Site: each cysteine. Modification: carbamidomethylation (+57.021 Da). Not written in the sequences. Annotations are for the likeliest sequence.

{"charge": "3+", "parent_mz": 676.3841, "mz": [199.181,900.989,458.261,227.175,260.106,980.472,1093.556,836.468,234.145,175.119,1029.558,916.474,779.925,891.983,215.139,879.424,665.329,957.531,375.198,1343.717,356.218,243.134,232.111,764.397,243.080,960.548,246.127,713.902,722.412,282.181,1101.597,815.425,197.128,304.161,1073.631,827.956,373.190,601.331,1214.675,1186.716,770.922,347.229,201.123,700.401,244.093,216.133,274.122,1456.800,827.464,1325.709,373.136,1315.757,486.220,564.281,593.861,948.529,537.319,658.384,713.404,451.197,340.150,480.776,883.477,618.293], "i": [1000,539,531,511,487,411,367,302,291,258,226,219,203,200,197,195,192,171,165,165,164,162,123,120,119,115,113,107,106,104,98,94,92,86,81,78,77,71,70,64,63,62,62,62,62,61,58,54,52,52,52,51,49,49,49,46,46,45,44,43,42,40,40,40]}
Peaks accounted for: y2 at 234.145 | y3 at 347.229 | y8 at 960.548 | y8++ at 480.776 | y9 at 1073.631 | y9++ at 537.319 | y10 at 1186.716 | y10++ at 593.861 | y11 at 1315.757 | y11++ at 658.384 | y12++ at 722.412 | y13++ at 779.925 | y14++ at 836.468 | y15++ at 900.989 | y16++ at 957.531 | b2 at 227.175 | b3 at 356.218 | y2-H2O at 216.133 | y4-H2O at 458.261 | y7-NH3 at 815.425 | y12-H2O++ at 713.404 | y12-NH3++ at 713.902 | y13-H2O++ at 770.922 | y14-H2O++ at 827.464 | y14-NH3++ at 827.956 | y15-H2O++ at 891.983 | y16-H2O++ at 948.529 | a2 at 199.181 | internal LS at 201.123 | internal LE-CO at 215.139 | internal LE at 243.134 | internal DQ at 244.093 | internal DQE at 373.136 | internal ELDQ at 486.220
Top hit: ILELDQELIKAERELSK, 99%
Mods: none
Chemical formula: C89H155N23O30
Cleavages seen: 11 of 16
Protein: DNA repair protein RAD50 (RAD50, Q92878)
Protein positions: 474-490
Protein's organism: Homo sapiens
Order taken from the database: K10-E14, S16-K17

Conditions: This one is from Homo sapiens. Crosslinking mass spectrometry of purified recombinant human MRE11-RAD50-NBS1 (MRN) complex bound to DNA in the presence of ATM, to support cryo-EM structural models of DNA end sensing. One crosslinked gel sample was injected twice with two stepped collision energy settings. Experimental condition: material: purified recombinant MRN complex with ATM and DNA; strain: Expi293F (expression host); treatment: BS3 crosslinking with 80 bp dsDNA, ATP and ATM; extract: in-gel trypsin digest. The digesting enzyme was trypsin. The mass spectrometer used for acquisition was Orbitrap Exploris 480. Fragments with a clear isotope pattern were recalculated as singly charged ions.